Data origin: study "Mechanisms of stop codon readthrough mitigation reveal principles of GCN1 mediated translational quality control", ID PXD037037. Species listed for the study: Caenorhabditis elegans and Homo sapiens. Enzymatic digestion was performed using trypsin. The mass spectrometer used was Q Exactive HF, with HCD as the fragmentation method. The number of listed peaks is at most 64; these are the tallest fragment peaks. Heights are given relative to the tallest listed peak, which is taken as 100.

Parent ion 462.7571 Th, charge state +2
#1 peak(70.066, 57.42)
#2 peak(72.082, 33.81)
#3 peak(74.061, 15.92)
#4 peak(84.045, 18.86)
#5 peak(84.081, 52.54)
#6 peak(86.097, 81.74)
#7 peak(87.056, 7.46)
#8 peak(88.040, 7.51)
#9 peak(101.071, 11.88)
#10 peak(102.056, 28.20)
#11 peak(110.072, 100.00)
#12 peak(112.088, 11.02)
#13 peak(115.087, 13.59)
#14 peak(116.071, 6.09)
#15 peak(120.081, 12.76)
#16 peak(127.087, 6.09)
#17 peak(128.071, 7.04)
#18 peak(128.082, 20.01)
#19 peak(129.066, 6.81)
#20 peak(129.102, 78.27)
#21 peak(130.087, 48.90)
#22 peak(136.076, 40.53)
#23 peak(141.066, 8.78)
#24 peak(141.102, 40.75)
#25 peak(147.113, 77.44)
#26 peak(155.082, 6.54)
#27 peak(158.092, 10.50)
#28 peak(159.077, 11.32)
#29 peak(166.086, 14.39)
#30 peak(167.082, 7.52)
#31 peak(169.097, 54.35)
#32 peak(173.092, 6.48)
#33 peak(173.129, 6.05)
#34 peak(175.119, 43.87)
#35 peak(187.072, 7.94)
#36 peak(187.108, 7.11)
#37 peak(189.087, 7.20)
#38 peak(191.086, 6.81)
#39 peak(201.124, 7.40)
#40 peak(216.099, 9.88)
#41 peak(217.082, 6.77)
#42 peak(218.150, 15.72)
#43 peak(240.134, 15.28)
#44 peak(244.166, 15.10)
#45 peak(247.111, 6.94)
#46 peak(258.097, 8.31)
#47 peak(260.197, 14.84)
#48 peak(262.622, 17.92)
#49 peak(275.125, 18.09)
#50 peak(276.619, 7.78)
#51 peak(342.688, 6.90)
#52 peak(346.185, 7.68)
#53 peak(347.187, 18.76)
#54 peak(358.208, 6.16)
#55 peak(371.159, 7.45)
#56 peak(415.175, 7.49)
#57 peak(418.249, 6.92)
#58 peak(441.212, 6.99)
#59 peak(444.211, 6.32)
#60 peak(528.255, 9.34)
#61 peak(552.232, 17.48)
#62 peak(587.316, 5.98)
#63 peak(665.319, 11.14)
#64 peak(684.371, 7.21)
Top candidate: HHNYLLK - 80%
Peak identities: {"84.081": "imm K-17", "86.097": "imm L/I", "87.056": "imm N", "110.072": "imm H", "129.102": "y1-18", "130.087": "y1-17", "136.076": "imm Y", "147.113": "y1", "260.197": "y2", "275.125": "b2", "276.619": "b4^2+", "371.159": "b3-18", "415.175": "internal HNY", "528.255": "internal HNYL", "552.232": "b4", "665.319": "b5"}